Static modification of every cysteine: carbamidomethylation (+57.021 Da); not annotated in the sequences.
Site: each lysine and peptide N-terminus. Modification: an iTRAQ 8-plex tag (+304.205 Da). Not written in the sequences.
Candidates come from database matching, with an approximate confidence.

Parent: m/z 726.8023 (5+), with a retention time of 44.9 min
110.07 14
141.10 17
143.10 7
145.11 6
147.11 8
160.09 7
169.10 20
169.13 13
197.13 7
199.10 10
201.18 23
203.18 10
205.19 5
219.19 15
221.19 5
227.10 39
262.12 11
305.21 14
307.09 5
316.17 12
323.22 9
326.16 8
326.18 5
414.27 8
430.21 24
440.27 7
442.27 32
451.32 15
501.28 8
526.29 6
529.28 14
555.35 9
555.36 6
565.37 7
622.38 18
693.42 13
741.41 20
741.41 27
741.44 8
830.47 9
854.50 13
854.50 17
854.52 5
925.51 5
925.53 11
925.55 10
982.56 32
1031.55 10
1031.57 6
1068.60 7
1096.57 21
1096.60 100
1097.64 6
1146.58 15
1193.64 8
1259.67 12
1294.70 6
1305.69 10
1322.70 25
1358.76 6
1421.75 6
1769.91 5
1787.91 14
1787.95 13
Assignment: HIADLAGNPEVILPVPAFNVINGGSHAGNK
Match confidence: secure
Modifications: only the fixed ones | Chemical formula: C149[13C]14H261N45[15N]2O46 | Monoisotopic mass: 3628.9939 Da | Error: -5.2 ppm | Matched intensity: 66% | Observed mass: 3628.975 Da | Order not shown by the fragments: A3-D4, I12-N22, G23-S25
Fragment annotation:
m/z 110.07: immonium H
m/z 141.10: int. PA-CO
m/z 169.10: int. PA
m/z 169.13: int. PV-CO
m/z 197.13: int. PV
m/z 199.10: int. PE-CO
m/z 227.10: int. PE
m/z 262.12: int. FN
m/z 305.21: cleaved tag
m/z 316.17: int. PAF
m/z 414.27: a(1)
m/z 430.21: int. PAFN
m/z 442.27: b(1)
m/z 451.32: y(1)
m/z 529.28: int. PAFNV
m/z 555.36: b(2)
m/z 565.37: y(2)
m/z 622.38: y(3)
m/z 693.42: y(4)
m/z 741.41: b(4)
m/z 830.47: y(5)
m/z 854.50: b(5)
m/z 925.53: b(6)
m/z 982.56: b(7)
m/z 1031.55: y(8)
m/z 1068.60: a(8)
m/z 1096.60: b(8)
m/z 1193.64: b(9)
m/z 1294.70: a(10)
m/z 1305.69: b(10)-NH3
m/z 1322.70: b(10)
m/z 1421.75: b(11)
m/z 1769.91: y(15)-NH3

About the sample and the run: Species sampled: Mus musculus. The sample: material: cultured fibroblast cells; time: 24 h treatment; medium: DMEM with 10% fetal bovine serum; mixed in run: normal NIH-3T3 and Ras-transformed NIH-3T3 cells treated with vehicle (DMSO), geldanamycin, PU-H71 or pochoxime A. Enzyme used for proteolysis: trypsin. Measured on TripleTOF 5600.